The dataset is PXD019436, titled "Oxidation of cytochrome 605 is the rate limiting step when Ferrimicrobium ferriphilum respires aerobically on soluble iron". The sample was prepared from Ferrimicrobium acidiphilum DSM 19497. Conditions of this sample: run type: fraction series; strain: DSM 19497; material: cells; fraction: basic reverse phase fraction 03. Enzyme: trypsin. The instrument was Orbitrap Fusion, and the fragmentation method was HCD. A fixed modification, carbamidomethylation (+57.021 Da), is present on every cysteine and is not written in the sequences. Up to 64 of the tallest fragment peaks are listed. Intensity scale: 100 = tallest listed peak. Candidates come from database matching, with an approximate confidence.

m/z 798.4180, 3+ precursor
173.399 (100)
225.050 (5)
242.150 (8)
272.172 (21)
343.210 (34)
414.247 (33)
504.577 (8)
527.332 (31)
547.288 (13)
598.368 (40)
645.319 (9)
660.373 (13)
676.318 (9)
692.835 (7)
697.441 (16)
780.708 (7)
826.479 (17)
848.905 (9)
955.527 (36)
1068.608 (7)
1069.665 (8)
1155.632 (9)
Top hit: AGIAYALSTMGTTSIEEVALAAPR
Probability correct: 99%
Other candidates: none
Modified residues: none; Matched intensity: 63%; From protein: (S)-mandelate dehydrogenase (mdlB2, A0A0D8FUE4); Organism: Ferrimicrobium acidiphilum; Neutral mass: 2392.232 Da
Fragment annotation: 598.368 is y6, 955.527 is y9, 343.210 is y3, 414.247 is y4, 527.332 is y5, 272.172 is y2, 826.479 is y8, 697.441 is y7, 660.373 is b7, 547.288 is b6, 1155.632 is y11, 242.150 is b3, 1068.608 is y10